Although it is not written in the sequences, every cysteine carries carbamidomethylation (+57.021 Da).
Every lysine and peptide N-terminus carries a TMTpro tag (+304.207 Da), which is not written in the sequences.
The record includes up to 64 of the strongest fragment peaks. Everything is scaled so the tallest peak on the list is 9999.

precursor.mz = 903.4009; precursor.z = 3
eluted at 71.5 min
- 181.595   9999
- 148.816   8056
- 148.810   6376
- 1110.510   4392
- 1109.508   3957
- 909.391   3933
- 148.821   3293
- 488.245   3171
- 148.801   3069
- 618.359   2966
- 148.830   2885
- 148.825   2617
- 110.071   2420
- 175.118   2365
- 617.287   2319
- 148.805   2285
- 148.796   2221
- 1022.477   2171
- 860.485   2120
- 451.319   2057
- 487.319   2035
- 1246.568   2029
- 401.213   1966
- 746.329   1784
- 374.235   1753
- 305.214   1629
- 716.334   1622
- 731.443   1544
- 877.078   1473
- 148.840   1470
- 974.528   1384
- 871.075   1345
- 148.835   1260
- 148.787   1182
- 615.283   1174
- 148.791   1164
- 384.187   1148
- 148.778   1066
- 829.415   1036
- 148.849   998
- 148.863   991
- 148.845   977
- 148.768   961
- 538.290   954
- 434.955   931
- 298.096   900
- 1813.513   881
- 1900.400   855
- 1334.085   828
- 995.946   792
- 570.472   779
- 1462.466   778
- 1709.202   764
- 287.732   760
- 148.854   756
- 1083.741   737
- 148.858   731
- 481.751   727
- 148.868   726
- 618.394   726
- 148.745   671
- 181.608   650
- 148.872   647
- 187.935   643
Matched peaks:
y1 175.118
y3 401.213
y4 488.245
y5 617.287
y6 746.329
y7 909.391
y8 1022.477
y9 1109.508
y10 1246.568
b3 716.334
b4 829.415
y3-NH3 384.187
b2-H3PO4 487.319
b3-H3PO4 618.359
b4-H3PO4 731.443
b5-H3PO4 860.485
b6-H3PO4 974.528
H immonium 110.071
cleaved tag 305.214
y9+i 1110.510
Candidates, best first: {"S[+79.9663]LMLENTECHSIYEESPER": "99%"}
PTMs: phosphorylation on S1 | Formula: C104[13C]7H176N27[15N]2O43PS2 | Mass error: -0.8 ppm | Bonds covered: 11 of 18 | Protein: WD repeat-containing protein 47 (Wdr47, Q8CGF6) | Protein positions: 359-377 | Protein's organism: Mus musculus | Order taken from the database: S1-M3, E5-C9, P17-E18

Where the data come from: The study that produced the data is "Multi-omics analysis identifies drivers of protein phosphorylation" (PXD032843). Organism(s): Mus musculus. Recorded for this sample: strain: Collaborative Cross strains (mixed in multiplex); material: heart; treatment: fasted 6 hours; extract: Fe-NTA phosphopeptide enrichment; multiplexed samples: male and female mice of 58 Collaborative Cross strains plus pooled reference. Digested with trypsin. Fragmentation mode: HCD.